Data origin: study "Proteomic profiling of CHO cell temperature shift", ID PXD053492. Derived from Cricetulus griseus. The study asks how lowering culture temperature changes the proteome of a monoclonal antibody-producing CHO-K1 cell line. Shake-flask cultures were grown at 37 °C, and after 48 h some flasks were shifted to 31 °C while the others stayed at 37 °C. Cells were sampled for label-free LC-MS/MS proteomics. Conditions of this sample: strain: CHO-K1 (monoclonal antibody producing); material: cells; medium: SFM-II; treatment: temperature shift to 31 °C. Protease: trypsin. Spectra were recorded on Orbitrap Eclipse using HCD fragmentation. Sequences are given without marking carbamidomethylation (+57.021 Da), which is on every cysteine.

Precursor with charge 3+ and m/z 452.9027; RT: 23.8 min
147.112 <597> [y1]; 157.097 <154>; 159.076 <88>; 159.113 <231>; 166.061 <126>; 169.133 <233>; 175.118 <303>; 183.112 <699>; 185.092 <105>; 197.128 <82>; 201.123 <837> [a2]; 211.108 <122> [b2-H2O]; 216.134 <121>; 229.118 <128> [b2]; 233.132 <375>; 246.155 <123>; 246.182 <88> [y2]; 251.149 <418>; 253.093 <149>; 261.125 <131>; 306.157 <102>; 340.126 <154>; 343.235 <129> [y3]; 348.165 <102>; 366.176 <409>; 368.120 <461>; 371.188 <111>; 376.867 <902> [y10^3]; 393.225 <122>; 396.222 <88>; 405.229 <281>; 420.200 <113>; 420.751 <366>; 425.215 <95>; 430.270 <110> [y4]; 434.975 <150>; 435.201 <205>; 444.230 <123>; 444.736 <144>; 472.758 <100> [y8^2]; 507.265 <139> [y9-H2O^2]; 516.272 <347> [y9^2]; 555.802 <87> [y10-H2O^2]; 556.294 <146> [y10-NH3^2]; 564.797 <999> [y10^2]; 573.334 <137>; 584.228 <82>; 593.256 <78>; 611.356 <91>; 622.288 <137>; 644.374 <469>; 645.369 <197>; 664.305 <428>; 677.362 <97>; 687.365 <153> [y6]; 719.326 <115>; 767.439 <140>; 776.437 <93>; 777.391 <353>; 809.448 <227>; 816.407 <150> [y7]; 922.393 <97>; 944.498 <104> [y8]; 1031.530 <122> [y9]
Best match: EVPSKEEQSPVK, firm, 99%
Modifications: none; Formula: C58H97N15O22; Calculated mass: 1355.6933 Da; Precursor error: -5.1 ppm; Cleavages seen: 9 of 11; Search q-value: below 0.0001; Observed mass: 1355.686 Da; Order taken from the database: E1-V2, E7-Q8